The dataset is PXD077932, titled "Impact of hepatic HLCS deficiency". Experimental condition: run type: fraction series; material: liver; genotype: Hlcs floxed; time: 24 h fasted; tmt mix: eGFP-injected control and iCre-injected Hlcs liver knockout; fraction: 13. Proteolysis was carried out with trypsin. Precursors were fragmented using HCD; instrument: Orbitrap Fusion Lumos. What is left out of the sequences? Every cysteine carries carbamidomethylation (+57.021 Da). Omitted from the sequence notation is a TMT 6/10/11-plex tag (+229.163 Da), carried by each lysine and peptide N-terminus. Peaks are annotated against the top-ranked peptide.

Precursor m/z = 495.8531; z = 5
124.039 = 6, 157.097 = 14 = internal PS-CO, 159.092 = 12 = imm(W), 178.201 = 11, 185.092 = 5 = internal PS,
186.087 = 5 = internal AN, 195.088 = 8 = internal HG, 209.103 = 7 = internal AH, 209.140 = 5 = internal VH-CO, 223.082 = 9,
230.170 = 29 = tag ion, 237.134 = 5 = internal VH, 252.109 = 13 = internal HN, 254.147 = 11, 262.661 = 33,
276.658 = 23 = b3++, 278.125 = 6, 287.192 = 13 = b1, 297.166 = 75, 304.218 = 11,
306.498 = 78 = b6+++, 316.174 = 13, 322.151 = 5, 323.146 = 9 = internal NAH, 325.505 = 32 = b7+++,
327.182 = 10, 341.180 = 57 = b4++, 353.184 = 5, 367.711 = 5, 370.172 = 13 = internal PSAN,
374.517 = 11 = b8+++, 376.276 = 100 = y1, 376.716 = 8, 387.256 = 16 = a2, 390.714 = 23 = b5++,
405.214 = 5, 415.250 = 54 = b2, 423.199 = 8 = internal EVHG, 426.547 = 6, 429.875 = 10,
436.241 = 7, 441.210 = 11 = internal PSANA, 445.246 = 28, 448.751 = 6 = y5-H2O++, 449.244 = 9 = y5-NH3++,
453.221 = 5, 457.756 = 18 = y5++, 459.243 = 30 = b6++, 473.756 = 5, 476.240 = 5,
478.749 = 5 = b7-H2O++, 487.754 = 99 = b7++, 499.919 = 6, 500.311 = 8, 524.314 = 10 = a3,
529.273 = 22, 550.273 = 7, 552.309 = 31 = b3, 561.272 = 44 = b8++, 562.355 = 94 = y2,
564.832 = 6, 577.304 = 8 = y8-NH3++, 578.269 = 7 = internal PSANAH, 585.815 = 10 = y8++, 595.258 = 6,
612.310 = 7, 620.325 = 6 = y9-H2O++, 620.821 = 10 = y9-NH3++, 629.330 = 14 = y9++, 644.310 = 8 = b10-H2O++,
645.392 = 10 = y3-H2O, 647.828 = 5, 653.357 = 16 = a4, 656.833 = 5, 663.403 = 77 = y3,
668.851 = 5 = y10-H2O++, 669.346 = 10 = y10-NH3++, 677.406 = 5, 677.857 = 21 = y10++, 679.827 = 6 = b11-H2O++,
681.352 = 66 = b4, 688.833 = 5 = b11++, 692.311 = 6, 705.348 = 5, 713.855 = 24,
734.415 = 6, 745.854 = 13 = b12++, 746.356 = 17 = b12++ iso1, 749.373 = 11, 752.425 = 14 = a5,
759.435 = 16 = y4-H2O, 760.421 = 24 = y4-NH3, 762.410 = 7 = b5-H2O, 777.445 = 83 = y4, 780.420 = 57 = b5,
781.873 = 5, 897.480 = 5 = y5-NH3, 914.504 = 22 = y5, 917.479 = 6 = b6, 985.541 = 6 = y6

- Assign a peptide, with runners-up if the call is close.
  - GQHEVHGM[Oxidation]PSANAHNTWK (0.99)

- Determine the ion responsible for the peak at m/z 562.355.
  Peak at m/z 562.355, assigned y2: the last 2 residues (WK), charge 1+.